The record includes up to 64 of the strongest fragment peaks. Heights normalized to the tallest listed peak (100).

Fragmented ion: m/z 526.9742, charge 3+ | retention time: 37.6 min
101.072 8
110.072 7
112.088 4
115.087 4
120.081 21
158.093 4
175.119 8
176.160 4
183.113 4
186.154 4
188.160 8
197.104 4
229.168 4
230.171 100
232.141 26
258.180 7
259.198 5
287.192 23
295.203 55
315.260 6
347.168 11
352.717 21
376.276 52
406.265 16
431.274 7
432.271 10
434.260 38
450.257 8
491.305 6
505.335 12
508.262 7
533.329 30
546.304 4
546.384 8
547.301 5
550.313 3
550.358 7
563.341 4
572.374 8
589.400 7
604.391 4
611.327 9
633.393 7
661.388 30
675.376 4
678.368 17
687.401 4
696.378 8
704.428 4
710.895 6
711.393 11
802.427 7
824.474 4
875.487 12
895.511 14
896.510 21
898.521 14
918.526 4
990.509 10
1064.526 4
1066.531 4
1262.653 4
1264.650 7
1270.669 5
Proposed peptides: {"[TMT6plex]-GFVQVDDGRK[TMT6plex]": "confident"}
Modifications: a TMT 6/10/11-plex tag on the N-terminus and a TMT 6/10/11-plex tag on K10 | Formula: C64[13C]8H117N17[15N]2O20 | Calculated mass: 1577.8931 Da | Error: +4.8 ppm | Intensity explained: 62% | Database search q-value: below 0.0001 | From protein: Arginine--tRNA ligase, cytoplasmic (Rars1, Q9D0I9) | Residues: 353-362 | Protein's organism: Mus musculus | Precursor neutral mass: 1577.901 Da | Residues whose order the peaks leave open: V5-D6, G8-R9
Fragment matches: y1 at 376.276, y3 at 589.400, y3 2+ at 295.203, y4 at 704.428, y4 2+ at 352.717, y6 at 918.526, b1 at 287.192, b2 at 434.260, b3 at 533.329, b4 at 661.388, b6 at 875.487, b7 at 990.509, y2-NH3 2+ at 258.180, y3-NH3 at 572.374, y4-NH3 at 687.401, y5-NH3 at 802.427, a1 at 259.198, a2 at 406.265, a3 at 505.335, a4 at 633.393, imm(Q) at 101.072, imm(R-NH3) at 112.088, imm(F) at 120.081, intact tag at 230.171

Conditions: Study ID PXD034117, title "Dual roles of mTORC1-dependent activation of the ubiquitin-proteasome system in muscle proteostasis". The biological source of the sample is Mus musculus. The enzyme used for digestion was trypsin. The peptides were measured on Q Exactive HF.